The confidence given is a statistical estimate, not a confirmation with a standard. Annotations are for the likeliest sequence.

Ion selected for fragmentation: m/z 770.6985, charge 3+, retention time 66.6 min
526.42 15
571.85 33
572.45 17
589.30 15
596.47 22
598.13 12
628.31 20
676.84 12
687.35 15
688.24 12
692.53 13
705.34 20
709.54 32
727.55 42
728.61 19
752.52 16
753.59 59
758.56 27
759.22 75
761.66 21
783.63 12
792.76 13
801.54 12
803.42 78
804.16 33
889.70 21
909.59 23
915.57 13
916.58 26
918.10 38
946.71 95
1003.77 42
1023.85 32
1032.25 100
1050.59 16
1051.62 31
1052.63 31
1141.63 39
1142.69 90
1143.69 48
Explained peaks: y5+ (596.47); y6+ +L (709.54); y8+ +SL (909.59); y14++ (803.42); y16++ +GD (889.70); y17++ +G (918.10); y18++ +G (946.71); y19++ +N (1003.77); y20++ +G (1032.25); b8+ (705.34); b16++ (801.54); b8-H2O+ (687.35); b11-H2O++ (526.42); b13-H2O++ (628.31); y6-NH3+ or b14-H2O++ (692.53)
Peptide call: C(cam)SGNGGGDVHQGFQSLLTEVNK(+6), 0.90
PTMs: carbamidomethylation on C1 and a heavy SILAC label on K22; Theoretical neutral mass: 2309.0802 Da

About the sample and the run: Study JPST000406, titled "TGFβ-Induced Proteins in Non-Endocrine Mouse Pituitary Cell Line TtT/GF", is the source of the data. Source species: Mus musculus. Proteins were cut into peptides with trypsin. Spectra were acquired on LTQ Orbitrap. Expect fragment mass errors of up to 0.5 m/z.